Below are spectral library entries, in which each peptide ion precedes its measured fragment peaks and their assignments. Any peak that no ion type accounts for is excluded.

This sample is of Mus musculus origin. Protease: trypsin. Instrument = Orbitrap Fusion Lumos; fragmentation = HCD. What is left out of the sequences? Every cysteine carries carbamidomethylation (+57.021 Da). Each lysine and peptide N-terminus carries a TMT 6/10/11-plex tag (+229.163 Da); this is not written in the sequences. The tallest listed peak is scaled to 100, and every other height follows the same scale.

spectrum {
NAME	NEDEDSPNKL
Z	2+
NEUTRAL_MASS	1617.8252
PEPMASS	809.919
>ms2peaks
1) 230.170  100 (whole tag)
2) 316.218  11 (a1)
3) 344.213  26 (b1)
4) 445.261  8 (a2)
5) 473.255  21 (b2)
6) 489.359  14 (y2)
7) 571.256  6 (b3-NH3)
8) 588.282  51 (b3)
9) 689.331  8 (a4)
10) 700.454  42 (y4)
11) 717.324  16 (b4)
12) 744.375  5 (b9++)
13) 787.487  44 (y5)
14) 801.408  11 (parent-NH3++)
15) 814.342  4 (b5-H2O)
16) 815.329  5 (b5-NH3)
17) 832.351  88 (b5)
18) 891.389  11 (a6)
19) 902.517  10 (y6)
20) 919.382  29 (b6)
21) 1031.557  12 (y7)
22) 1102.489  6 (a8)
23) 1130.486  8 (b8)
24) 1146.588  7 (y8)
}
Match probability: 99%

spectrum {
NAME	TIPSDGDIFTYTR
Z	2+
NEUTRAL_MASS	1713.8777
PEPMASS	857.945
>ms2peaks
1) 120.080  4 (imm(F))
2) 136.076  8 (imm(Y))
3) 158.092  5 (y1-NH3)
4) 175.119  25 (y1)
5) 230.170  100 (whole tag)
6) 259.140  14 (y2-NH3)
7) 276.166  8 (y2)
8) 282.108  5 (internal PSD-H2O)
9) 286.140  5 (internal GDI)
10) 288.082  7 (internal DGD)
11) 300.119  6 (internal PSD)
12) 303.223  43 (a1)
13) 331.217  95 (b1)
14) 416.306  27 (a2)
15) 426.289  6 (b2-H2O)
16) 439.230  7 (y3)
17) 444.301  43 (b2)
18) 472.167  33 (internal PSDGD)
19) 523.249  6 (y4-NH3)
20) 540.277  11 (y4)
21) 585.251  9 (internal PSDGDI)
22) 743.412  7 (b5)
23) 782.417  7 (b6-H2O)
24) 800.429  28 (b6)
25) 915.461  26 (b7)
26) 972.478  26 (y8)
27) 1271.588  18 (y11)
}
Match probability: 99%

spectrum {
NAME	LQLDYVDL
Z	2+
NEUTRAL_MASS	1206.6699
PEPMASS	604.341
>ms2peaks
1) 132.102  4 (y1)
2) 136.076  13 (imm(Y))
3) 187.108  4 (internal VD-CO)
4) 215.103  3 (internal VD)
5) 229.118  5 (y2-H2O)
6) 230.170  20 (whole tag)
7) 235.144  3 (internal YV-CO)
8) 247.129  10 (y2)
9) 251.102  2 (internal DY-CO)
10) 263.139  1 (internal YV)
11) 279.097  1 (internal DY)
12) 315.259  4 (a1)
13) 343.254  12 (b1)
14) 443.317  2 (a2)
15) 471.312  24 (b2)
16) 556.401  3 (a3)
17) 567.369  2 (b3-NH3)
18) 584.396  8 (b3)
19) 682.395  1 (b4-NH3)
20) 699.423  100 (b4)
21) 834.491  12 (a5)
22) 862.486  24 (b5)
23) 933.562  2 (a6)
24) 961.553  2 (b6)
25) 1076.581  3 (b7)
}
Match probability: 99%